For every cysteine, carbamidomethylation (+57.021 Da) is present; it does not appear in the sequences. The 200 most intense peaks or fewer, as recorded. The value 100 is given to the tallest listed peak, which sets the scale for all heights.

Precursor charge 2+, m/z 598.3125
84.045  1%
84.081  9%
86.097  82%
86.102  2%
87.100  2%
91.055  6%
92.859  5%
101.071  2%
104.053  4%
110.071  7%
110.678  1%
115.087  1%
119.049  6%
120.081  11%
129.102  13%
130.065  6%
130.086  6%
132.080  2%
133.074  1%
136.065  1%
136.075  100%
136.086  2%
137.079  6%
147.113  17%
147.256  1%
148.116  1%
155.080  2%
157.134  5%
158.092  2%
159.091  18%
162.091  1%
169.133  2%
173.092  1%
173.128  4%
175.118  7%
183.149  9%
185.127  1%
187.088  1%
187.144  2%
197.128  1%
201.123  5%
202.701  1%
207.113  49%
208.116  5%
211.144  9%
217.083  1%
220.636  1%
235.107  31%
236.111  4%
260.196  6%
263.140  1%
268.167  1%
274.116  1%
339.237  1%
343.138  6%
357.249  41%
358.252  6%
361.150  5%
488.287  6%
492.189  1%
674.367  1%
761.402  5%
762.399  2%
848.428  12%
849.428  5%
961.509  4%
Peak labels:
- y1+, 147.113
- y2+, 260.196
- y3+, 357.249
- y4+, 488.287
- y5+, 674.367
- y6+, 761.402
- y7+, 848.428
- y8+, 961.509
- b2+, 235.107
- y1-H2O+, 129.102
- y1-NH3+, 130.086
- y3-H2O+, 339.237
- a2+, 207.113
- internal AI-CO, 157.134
- internal IS-CO, 173.128
- internal PL-CO, 183.149
- internal AI, 185.127
- internal IS, 201.123
- internal PL, 211.144
- internal SW, 274.116
- internal SSW-H2O, 343.138
- internal SSW, 361.150
- internal SSWM, 492.189
- imm K-NH3, 84.081
- imm L/I, 86.097
- imm M, 104.053
- imm Y, 136.075
- imm W, 159.091
- imm L/I isotope, 87.100
- imm Y isotope, 137.079
- y1+ isotope, 148.116
- a2+ isotope, 208.116
- b2+ isotope, 236.111
- y3+ isotope, 358.252
- y6+ isotope, 762.399
- y7+ isotope, 849.428
Sequences that fit:
1. YAISSWMPLK (almost certain, 99%)
Molecular formula: C57H86N12O14S; Monoisotopic mass: 1194.6107 Da; Precursor mass error: -0.2 ppm; Matched intensity: 86%; Bonds covered: 8 of 9; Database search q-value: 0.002; Source protein: DUF1254 domain-containing protein (LMG27198_37670, A0A9W6LTI7); Neutral mass: 1194.610 Da; Residues the ladder does not order: Y1-A2

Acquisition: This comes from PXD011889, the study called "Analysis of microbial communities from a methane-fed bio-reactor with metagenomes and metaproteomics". The sample: organism: bioreactor microbial community (Methylocystis, Pseudoxanthomonas, Meiothermus); treatment: methane with selenate as electron acceptor. Protein digestion was performed with trypsin. The mass spectrometer used was Q Exactive Plus, with HCD as the fragmentation method.